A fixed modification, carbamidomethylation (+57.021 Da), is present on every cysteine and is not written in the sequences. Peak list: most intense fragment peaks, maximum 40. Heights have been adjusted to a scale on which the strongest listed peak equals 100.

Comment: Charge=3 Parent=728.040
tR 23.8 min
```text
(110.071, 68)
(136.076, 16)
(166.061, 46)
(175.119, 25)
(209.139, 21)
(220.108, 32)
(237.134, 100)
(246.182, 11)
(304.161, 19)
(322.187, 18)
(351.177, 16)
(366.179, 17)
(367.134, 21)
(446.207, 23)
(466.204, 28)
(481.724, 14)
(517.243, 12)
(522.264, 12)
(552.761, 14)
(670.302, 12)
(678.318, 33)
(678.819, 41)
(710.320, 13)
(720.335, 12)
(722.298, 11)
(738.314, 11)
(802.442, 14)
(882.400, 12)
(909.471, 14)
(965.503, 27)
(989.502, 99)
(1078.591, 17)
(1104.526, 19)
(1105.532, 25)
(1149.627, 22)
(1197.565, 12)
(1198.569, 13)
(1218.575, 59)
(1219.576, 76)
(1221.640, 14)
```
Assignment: IDHAGFSPHAAIYSTRPDVK
Conf.: 0.90
Modifications: none; Formula: C98H148N28O29; Theoretical neutral mass: 2181.0967 Da; From protein: Adducin 3 (ADD3, A0A3Q1NDE1); Protein positions: 208-227; Measured neutral mass: 2181.098 Da
Peaks accounted for: 246.182 -> y2 +VK, 802.442 -> y7, 965.503 -> y8 +Y, 1078.591 -> y9 +I, 1149.627 -> y10 +A, 366.179 -> b3 +IDH, 481.724 -> b9^2, 517.243 -> b10^2 +A, 1104.526 -> b11 +A, 552.761 -> b11^2, 710.320 -> b7-H2O, 110.071 -> immonium H, 136.076 -> immonium Y, 1105.532 -> b11 M+1

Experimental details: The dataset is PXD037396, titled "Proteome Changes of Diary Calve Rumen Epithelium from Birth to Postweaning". Sampled organism(s): Bos taurus. Conditions of this sample: strain: Holstein; material: rumen epithelium. Protease for the digest: trypsin. Instrument: Q Exactive HF; fragmentation: HCD.